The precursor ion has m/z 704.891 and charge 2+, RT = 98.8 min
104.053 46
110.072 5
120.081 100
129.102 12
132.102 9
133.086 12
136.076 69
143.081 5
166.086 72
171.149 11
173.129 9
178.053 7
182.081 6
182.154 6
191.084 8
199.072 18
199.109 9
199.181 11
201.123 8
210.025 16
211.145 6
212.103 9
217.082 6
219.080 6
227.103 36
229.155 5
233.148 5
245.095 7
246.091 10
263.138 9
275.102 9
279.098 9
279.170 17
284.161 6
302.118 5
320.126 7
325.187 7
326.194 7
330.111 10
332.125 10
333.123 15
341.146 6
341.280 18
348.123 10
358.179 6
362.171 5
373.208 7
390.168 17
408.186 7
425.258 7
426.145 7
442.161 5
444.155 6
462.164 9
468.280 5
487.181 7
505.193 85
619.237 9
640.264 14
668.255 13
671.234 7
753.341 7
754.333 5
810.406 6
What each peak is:
m/z 166.086: y1
m/z 279.170: y2
m/z 810.406: y7
m/z 373.208: b4
m/z 284.161: b3-H2O
m/z 468.280: b5-H2O
m/z 358.179: int LPM[Oxidation]
m/z 104.053: imm(M)
m/z 120.081: imm(F)
Interpretation: TTVALLPM[Oxidation]LSSLF
Est. probability: 0.90
Next best: none in contention
Modified residues: oxidation on M8 | Chemical formula: C65H109N13O19S | Explained intensity: 29% | Bonds covered: 4 of 12 | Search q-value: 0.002 | Protein match: Ryanodine receptor 2 (RYR2, Q92736) | Residues: 3097-3109 | Measured neutral mass: 1407.767 Da

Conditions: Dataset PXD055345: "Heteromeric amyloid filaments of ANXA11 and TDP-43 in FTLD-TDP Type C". Sample origin: Homo sapiens. Sample details: material: prefrontal cortex, sarkosyl-insoluble filament extract; clinical group: FTLD-TDP type C; extract: sarkosyl-insoluble, chymotrypsin digest; fraction: 3. Protease: chymotrypsin. Acquisition details: instrument Q Exactive Plus, fragmentation HCD.